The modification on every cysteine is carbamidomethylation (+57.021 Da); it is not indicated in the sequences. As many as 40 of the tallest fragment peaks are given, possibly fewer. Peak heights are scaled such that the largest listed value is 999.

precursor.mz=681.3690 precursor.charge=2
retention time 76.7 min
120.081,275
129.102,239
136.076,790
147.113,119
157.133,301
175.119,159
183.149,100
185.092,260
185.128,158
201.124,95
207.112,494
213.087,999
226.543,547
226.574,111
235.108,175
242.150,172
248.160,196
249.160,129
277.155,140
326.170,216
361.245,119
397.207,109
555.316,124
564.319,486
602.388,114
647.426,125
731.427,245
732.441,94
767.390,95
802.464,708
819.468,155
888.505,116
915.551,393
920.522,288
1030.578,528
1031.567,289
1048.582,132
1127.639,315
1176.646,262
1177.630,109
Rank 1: YAPDIAEQLLTK (0.99)
Modified residues: none; Monoisotopic mass: 1360.7238 Da; Share of listed intensity explained: 69%; Protein match: Peptide ABC transporter substrate-binding protein (CBS1_08895, A0ABX5QU77)
Matched peaks: 213.087: int. PD | 136.076: immonium Y | 802.464: y7+ | 1030.578: y9+ | 207.112: a2+ | 564.319: y10++ | 915.551: y8+ | 1127.639: y10+ | 157.133: int. IA-CO | 185.092: int. PD-CO | 731.427: y6+ | 129.102: y1-H2O+ | 326.170: int. PDI | 248.160: y2+ | 235.108: b2+ | 242.150: int. QL | 185.128: int. IA | 555.316: y10-H2O++ | 147.113: y1+ | 361.245: y3+ | 602.388: y5+ | 397.207: int. APDI

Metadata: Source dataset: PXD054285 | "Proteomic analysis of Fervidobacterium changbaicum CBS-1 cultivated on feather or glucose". Sample origin: Fervidobacterium changbaicum. The sample: strain: CBS-1; genome: CP026721. The protease here was trypsin. Acquisition was done on Orbitrap Exploris 480.